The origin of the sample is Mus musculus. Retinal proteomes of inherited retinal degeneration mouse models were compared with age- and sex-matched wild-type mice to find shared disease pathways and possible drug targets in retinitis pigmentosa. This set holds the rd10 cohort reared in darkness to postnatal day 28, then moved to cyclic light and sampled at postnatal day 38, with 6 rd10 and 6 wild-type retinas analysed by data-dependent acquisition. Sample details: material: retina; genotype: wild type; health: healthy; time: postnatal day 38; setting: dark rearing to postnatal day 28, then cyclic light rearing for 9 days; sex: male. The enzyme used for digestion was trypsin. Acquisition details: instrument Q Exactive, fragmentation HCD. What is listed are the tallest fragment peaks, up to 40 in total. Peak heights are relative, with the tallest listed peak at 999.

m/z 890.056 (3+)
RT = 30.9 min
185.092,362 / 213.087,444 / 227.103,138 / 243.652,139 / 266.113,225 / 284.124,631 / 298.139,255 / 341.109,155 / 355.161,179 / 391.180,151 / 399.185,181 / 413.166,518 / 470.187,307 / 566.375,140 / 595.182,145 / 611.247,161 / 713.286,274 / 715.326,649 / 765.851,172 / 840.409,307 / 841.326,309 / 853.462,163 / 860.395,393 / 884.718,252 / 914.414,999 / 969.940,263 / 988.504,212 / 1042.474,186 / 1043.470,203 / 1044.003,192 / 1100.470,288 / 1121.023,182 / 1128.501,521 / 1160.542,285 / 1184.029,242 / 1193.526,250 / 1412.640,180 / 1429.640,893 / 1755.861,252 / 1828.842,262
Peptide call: DPAEGN[Deamidated]GAQPEATPGDGDKPEETQEK (0.90)
Modified residues: deamidation on N6 | Chemical formula: C108H166N30O49 | Matched intensity: 66% | Bond coverage: 10 of 25 | Taxon: Mus musculus | Stretches of unproven order: D1-P2, G7-Q9, P10-A12, P14-D16, G17-K19, P20-K26
Fragment annotation:
y7+ 860.395
y10+ 1160.542
y13+ 1429.640
y13++ 715.326
y14++ 765.851
y17++ 914.414
y20++ 1042.474
y22++ 1128.501
b2+ 213.087
b3+ 284.124
b4+ 413.166
b5+ 470.187
b9+ 841.326
y18-NH3++ 969.940
b3-H2O+ 266.113
a2+ 185.092
PE internal 227.103
PAE internal 298.139
QPE internal 355.161
PEAT internal 399.185